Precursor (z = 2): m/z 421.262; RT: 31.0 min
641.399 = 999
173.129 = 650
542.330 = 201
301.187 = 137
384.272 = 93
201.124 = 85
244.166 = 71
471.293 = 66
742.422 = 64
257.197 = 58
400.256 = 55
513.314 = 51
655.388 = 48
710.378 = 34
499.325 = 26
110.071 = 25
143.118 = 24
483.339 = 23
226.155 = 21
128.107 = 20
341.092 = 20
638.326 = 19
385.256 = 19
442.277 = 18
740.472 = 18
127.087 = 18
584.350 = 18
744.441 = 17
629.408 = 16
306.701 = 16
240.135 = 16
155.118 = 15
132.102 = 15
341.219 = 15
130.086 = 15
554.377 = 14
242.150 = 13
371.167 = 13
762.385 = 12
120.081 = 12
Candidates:
  TVVAAVGPK, probability 99%
Modifications: none; Chemical formula: C38H68N10O11; Monoisotopic mass: 840.5069 Da; Bonds covered: 7 of 8; Source protein: RUN domain-containing protein 1 (RUNDC1, Q96C34); Location: 12-20; Organism: Homo sapiens; Observed mass: 840.509 Da; Residues the ladder does not order: P8-K9
Assignments: 641.399 -> y_7; 173.129 -> a_2; 542.330 -> y_6; 301.187 -> y_3; 201.124 -> b_2; 244.166 -> y_2; 471.293 -> y_5; 400.256 -> y_4; 226.155 -> y_2-H2O; 740.472 -> y_8; 341.219 -> int VVAA; 130.086 -> y_1-NH3; 242.150 -> int VAA

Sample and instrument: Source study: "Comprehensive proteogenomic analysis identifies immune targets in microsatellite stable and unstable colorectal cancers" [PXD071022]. In terms of species, the sample is from Homo sapiens. Experimental condition: material: primary tumor tissue (colon); clinical group: gastrointestinal stromal tumor; extract: HLA class I peptides (W6/32 immunoprecipitation). A protease was not used on the sample before the peptides were measured. Analysis was carried out on Orbitrap Ascend.